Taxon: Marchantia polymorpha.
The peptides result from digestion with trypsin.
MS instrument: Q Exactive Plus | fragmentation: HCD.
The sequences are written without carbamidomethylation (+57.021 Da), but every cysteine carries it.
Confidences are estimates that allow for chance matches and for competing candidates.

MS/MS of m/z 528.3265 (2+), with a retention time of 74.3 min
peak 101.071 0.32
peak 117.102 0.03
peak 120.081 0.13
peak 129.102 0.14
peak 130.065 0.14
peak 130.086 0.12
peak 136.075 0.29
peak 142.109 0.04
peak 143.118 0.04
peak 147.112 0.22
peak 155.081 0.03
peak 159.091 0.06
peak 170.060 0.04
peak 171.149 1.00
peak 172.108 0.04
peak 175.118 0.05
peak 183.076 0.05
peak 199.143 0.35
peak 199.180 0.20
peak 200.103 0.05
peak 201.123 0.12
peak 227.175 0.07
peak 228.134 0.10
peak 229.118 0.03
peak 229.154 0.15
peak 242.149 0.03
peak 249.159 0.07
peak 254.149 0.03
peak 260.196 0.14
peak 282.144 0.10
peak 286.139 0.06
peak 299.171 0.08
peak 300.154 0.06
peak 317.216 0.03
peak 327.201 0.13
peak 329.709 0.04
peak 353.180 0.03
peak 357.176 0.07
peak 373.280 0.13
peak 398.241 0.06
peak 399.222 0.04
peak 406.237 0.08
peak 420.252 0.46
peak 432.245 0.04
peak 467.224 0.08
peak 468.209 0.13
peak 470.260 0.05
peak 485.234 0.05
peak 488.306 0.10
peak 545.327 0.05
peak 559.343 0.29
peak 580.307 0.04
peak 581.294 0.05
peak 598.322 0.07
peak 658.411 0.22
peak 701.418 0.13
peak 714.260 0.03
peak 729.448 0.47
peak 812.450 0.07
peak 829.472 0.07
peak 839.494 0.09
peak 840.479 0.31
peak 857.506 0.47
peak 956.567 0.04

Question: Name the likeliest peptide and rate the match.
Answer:
1. VVQAVADILK [almost certain]

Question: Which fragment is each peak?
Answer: 101.071 -> imm. Q; 129.102 -> y1-H2O; 130.086 -> y1-NH3; 147.112 -> y1; 171.149 -> a2; 172.108 -> internal QA-CO; 199.143 -> b2; 199.180 -> internal IL-CO; 200.103 -> internal QA; 201.123 -> internal DI-CO; 227.175 -> internal IL; 228.134 -> internal VQ; 229.118 -> internal DI; 242.149 -> internal AVA; 260.196 -> y2; 286.139 -> internal VAD; 299.171 -> internal VQA; 300.154 -> internal ADI; 327.201 -> b3; 329.709 -> y6++; 357.176 -> internal AVAD; 373.280 -> y3; 398.241 -> b4; 399.222 -> internal VADI; 420.252 -> y8-H2O++; 488.306 -> y4; 559.343 -> y5; 658.411 -> y6; 729.448 -> y7; 839.494 -> y8-H2O; 840.479 -> y8-NH3; 857.506 -> y8; 956.567 -> y9

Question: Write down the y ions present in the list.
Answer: y1, y2, y3, y4, y5, y6, y7, y8 and y9.

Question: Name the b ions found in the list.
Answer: b2, b3 and b4.

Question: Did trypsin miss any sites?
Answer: Missed sites: 0.

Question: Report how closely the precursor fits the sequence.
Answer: Calculation gives m/z 528.3266, hence an error of -0.2 ppm.